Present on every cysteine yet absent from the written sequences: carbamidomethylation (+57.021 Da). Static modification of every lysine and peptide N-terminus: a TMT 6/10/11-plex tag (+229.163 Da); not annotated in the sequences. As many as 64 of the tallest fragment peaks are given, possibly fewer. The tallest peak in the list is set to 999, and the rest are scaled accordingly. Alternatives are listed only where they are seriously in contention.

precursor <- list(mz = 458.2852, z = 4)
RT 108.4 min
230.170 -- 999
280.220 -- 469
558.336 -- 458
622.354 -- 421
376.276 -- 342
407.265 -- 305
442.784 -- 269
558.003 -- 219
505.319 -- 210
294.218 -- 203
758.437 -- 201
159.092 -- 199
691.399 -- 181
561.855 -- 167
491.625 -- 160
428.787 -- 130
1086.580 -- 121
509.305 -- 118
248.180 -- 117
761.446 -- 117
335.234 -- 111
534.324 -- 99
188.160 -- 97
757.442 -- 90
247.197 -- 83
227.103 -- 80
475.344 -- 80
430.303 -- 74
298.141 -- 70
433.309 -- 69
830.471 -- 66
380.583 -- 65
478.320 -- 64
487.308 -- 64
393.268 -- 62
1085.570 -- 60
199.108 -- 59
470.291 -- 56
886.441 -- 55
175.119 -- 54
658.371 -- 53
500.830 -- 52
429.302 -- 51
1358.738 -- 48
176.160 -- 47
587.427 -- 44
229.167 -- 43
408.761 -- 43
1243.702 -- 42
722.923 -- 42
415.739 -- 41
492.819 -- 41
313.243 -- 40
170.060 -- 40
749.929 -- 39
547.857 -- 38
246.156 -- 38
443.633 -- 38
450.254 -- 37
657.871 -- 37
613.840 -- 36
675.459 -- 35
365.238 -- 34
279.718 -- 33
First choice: KPEAVRWEK [very strong, 99%]
Elemental formula: C76[13C]12H143N18[15N]3O20; Calculated monoisotopic mass: 1829.1132 Da; Precursor error: -0.8 ppm; Intensity explained: 49%; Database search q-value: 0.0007; Source protein: Protein SGT1 homolog (SUGT1, Q9Y2Z0); Protein's organism: Homo sapiens; Residues whose order the peaks leave open: P2-E3, V5-R6
Assigned peaks: immonium W (159.09); tag ion (230.17); b1²⁺ (294.22); PEA internal (298.14); y1 (376.28); b6³⁺ (380.58); b3²⁺ (407.27); y4-NH3²⁺ (415.74); b4²⁺ (442.78); y2-H2O (487.31); y2 (505.32); y6²⁺ (509.31); b6-NH3²⁺ (561.86); b1 (587.43); y8-NH3²⁺ (613.84); y8²⁺ (622.35); y3 (691.40); y4-NH3 (830.47); y8 (1243.70)

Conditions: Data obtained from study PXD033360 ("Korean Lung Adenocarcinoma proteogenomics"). The sample is from Homo sapiens. The sample: material: lung tissue; clinical group: never-smoker lung adenocarcinoma without EGFR or ALK alteration; extract: tryptic peptides, high-pH reversed-phase fraction, global proteome; fraction: 18. Proteins were subjected to digestion with trypsin. Instrument used: Q Exactive. Fragmentation used: HCD.